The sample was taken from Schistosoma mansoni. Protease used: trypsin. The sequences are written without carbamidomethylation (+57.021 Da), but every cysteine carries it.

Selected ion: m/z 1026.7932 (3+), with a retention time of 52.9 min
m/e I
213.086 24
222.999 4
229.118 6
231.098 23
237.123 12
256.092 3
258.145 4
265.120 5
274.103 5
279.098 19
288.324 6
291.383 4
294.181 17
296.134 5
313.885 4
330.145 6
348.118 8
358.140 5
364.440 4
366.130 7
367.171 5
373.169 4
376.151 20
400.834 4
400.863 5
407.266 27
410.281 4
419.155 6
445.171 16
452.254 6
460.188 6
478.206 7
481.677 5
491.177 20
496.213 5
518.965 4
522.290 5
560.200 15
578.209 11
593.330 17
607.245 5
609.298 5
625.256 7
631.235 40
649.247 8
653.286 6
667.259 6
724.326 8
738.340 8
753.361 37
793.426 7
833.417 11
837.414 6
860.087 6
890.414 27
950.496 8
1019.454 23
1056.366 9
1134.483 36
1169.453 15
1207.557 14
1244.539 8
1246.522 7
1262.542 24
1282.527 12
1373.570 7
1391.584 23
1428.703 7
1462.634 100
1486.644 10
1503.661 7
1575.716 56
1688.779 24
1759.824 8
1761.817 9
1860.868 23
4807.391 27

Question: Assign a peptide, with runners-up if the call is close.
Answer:
- ETYDSAVEEGHTAILAEQDEHCADLFK (confident)

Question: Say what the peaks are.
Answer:
* 213.086 = b2-H2O
* 229.118 = VE internal
* 231.098 = b2
* 237.123 = TY-CO internal
* 256.092 = DSA-H2O internal
* 258.145 = SAV internal
* 265.120 = TY internal
* 274.103 = DSA internal
* 279.098 = YD internal
* 294.181 = y2
* 296.134 = GHT internal
* 348.118 = YDS-H2O internal
* 366.130 = YDS internal
* 367.171 = GHTA internal
* 373.169 = DSAV internal
* 376.151 = b3-H2O
* 407.266 = y3
* 460.188 = CADL internal
* 491.177 = b4-H2O
* 522.290 = y4
* 578.209 = b5-H2O
* 593.330 = y5
* 649.247 = b6-H2O
* 667.259 = b6
* 753.361 = y6
* 890.414 = y7
* 1019.454 = y8
* 1134.483 = y9
* 1244.539 = y10-H2O
* 1262.542 = y10
* 1373.570 = y11-H2O
* 1391.584 = y11
* 1462.634 = y12
* 1503.661 = b14
* 1575.716 = y13
* 1688.779 = y14
* 1759.824 = y15
* 1860.868 = y16

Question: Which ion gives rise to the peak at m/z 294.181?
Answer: The identity of the m/z 294.181 peak is y2: the last 2 residues (FK), charge 1+.

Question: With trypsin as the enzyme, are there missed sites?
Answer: It has none.

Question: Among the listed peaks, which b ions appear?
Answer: b2, b6 and b14.